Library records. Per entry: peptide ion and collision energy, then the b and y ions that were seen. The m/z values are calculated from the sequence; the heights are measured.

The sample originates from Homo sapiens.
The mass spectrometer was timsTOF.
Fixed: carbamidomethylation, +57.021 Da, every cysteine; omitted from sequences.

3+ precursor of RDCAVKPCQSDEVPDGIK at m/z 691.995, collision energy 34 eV
#1 317.218 <1000> <y3+>
#2 494.229 <412> <b8++>
#3 529.298 <751> <y5+>
#4 558.258 <282> <b9++>
#5 601.774 <373> <b10++>
#6 602.271 <565> <b5+>
#7 628.366 <390> <y6+>
#8 659.287 <576> <b11++>
#9 672.809 <763> <y12++>
#10 723.809 <316> <b12++>
#11 730.366 <463> <b6+>
#12 757.409 <362> <y7+>
#13 773.343 <282> <b13++>
#14 872.436 <424> <y8+>
#15 879.383 <362> <b15++>
#16 907.893 <316> <b16++>
#17 959.468 <299> <y9+>
#18 1087.527 <486> <y10+>
#19 1344.610 <266> <y12+>

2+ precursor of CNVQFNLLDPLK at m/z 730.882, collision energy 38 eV
#1 275.081 <812> <b2+>
#2 357.250 <420> <y3+>
#3 374.149 <1000> <b3+>
#4 472.277 <795> <y4+>
#5 502.208 <354> <b4+>
#6 585.361 <133> <y5+>
#7 649.276 <530> <b5+>
#8 698.445 <199> <y6+>
#9 763.319 <160> <b6+>
#10 812.488 <625> <y7+>
#11 876.403 <199> <b7+>
#12 959.556 <354> <y8+>
#13 1087.615 <365> <y9+>
#14 1186.683 <326> <y10+>

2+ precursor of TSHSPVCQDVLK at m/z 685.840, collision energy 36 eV
#1 326.146 <937> <b3+>
#2 359.265 <494> <y3+>
#3 413.178 <810> <b4+>
#4 474.292 <886> <y4+>
#5 609.299 <392> <b6+>
#6 861.450 <240> <y7+>
#7 958.503 <709> <y8+>
#8 1012.415 <1000> <b9+>
#9 1045.535 <456> <y9+>
#10 1111.484 <696> <b10+>
#11 1182.594 <861> <y10+>
#12 1224.568 <912> <b11+>

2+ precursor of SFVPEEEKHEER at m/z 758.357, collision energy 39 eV
#1 235.108 <1000> <b2+>
#2 304.162 <570> <y2+>
#3 334.176 <848> <b3+>
#4 570.263 <835> <y4+>
#5 689.314 <253> <b6+>
#6 698.358 <304> <y5+>
#7 818.357 <671> <b7+>
#8 827.401 <684> <y6+>
#9 956.443 <570> <y7+>
#10 1085.486 <759> <y8+>
#11 1182.539 <190> <y9+>

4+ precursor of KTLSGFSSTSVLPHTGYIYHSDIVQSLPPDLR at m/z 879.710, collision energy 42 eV
#1 288.203 <687> <y2+>
#2 399.229 <779> <y7++>
#3 500.283 <366> <y4+>
#4 597.336 <1000> <y5+>
#5 721.886 <573> <b14++>
#6 797.452 <427> <y7+>
#7 909.468 <328> <b9+>
#8 925.510 <420> <y8+>
#9 938.994 <481> <b18++>
#10 1024.579 <290> <y9+>
#11 1037.534 <481> <y18++>
#12 1095.568 <725> <b11+>
#13 1137.663 <420> <y10+>
#14 1154.590 <336> <y20++>
#15 1252.690 <519> <y11+>

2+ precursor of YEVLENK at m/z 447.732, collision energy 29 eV
#1 293.113 <797> <b2+>
#2 390.198 <578> <y3+>
#3 392.182 <891> <b3+>
#4 503.282 <781> <y4+>
#5 602.351 <711> <y5+>
#6 634.308 <336> <b5+>
#7 731.393 <1000> <y6+>

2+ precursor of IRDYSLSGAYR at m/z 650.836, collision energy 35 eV
#1 553.273 <960> <y5+>
#2 666.357 <1000> <y6+>
#3 748.399 <720> <b6+>
#4 916.452 <920> <y8+>
#5 963.489 <560> <b9+>
#6 1031.479 <400> <y9+>
#7 1126.553 <307> <b10+>

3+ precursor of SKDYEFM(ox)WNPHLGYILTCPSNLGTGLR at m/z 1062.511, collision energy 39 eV
#1 503.294 <160> <y5+>
#2 616.378 <400> <y6+>
#3 770.336 <728> <b6+>
#4 782.848 <616> <b12++>
#5 867.964 <896> <y16++>
#6 914.505 <368> <y9+>
#7 949.433 <352> <b15++>
#8 985.020 <512> <y18++>
#9 1005.975 <1000> <b16++>
#10 1042.041 <656> <y19++>
#11 1056.498 <504> <b17++>
#12 1074.536 <312> <y10+>
#13 1136.514 <544> <b18++>
#14 1175.584 <208> <y11+>
#15 1217.493 <520> <b9+>
#16 1288.668 <264> <y12+>

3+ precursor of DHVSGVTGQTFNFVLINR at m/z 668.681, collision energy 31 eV
#1 253.093 <513> <b2+>
#2 352.162 <581> <b3+>
#3 402.246 <406> <y3+>
#4 496.215 <494> <b5+>
#5 515.330 <975> <y4+>
#6 595.283 <312> <b6+>
#7 614.398 <625> <y5+>
#8 695.823 <544> <b13++>
#9 696.331 <387> <b7+>
#10 753.353 <350> <b8+>
#11 761.467 <331> <y6+>
#12 875.510 <1000> <y7+>
#13 881.411 <369> <b9+>
#14 982.459 <519> <b10+>
#15 1022.578 <481> <y8+>
#16 1123.626 <387> <y9+>

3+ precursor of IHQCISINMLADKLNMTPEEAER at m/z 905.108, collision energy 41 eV
#1 251.150 <1000> <b2+>
#2 304.162 <800> <y2+>
#3 379.209 <800> <b3+>
#4 539.240 <971> <b4+>
#5 652.324 <619> <b5+>
#6 659.327 <724> <y11++>
#7 730.337 <609> <y6+>
#8 739.356 <524> <b6+>
#9 752.359 <800> <y13++>
#10 831.384 <362> <y7+>
#11 874.421 <705> <y15++>
#12 876.450 <952> <b15++>
#13 962.425 <676> <y8+>
#14 966.483 <838> <b8+>
#15 1031.501 <791> <y18++>
#16 1076.468 <333> <y9+>
#17 1088.043 <581> <y19++>
#18 1168.058 <619> <y20++>
#19 1189.552 <381> <y10+>
#20 1210.607 <419> <b10+>
#21 1232.087 <867> <y21++>

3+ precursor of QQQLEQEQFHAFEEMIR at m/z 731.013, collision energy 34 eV
#1 419.243 <281> <y3+>
#2 498.267 <139> <b4+>
#3 516.750 <173> <y8++>
#4 590.284 <225> <y9++>
#5 627.310 <234> <b5+>
#6 648.802 <537> <b10++>
#7 654.314 <351> <y10++>
#8 677.329 <364> <y5+>
#9 718.835 <524> <y11++>
#10 782.864 <1000> <y12++>
#11 822.376 <329> <b13++>
#12 824.397 <234> <y6+>
#13 847.386 <697> <y13++>
#14 884.411 <203> <b7+>
#15 895.434 <177> <y7+>
#16 903.928 <394> <y14++>
#17 967.957 <463> <y15++>
#18 1031.986 <325> <y16++>
#19 1032.493 <498> <y8+>

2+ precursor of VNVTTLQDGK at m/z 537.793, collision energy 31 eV
#1 204.134 <461> <y2+>
#2 214.119 <468> <b2+>
#3 319.161 <354> <y3+>
#4 414.235 <582> <b4+>
#5 447.220 <681> <y4+>
#6 515.282 <801> <b5+>
#7 560.304 <582> <y5+>
#8 661.352 <503> <y6+>
#9 762.399 <773> <y7+>
#10 861.468 <1000> <y8+>
#11 871.452 <340> <b8+>
#12 975.511 <305> <y9+>

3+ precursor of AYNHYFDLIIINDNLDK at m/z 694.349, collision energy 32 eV
#1 416.214 <1000> <y7++>
#2 472.756 <800> <y8++>
#3 489.267 <508> <y4+>
#4 604.294 <642> <y5+>
#5 649.273 <292> <b5+>
#6 718.337 <342> <y6+>
#7 831.421 <867> <y7+>
#8 911.368 <775> <b7+>
#9 944.505 <725> <y8+>
#10 1024.452 <358> <b8+>
#11 1057.589 <583> <y9+>
#12 1137.536 <333> <b9+>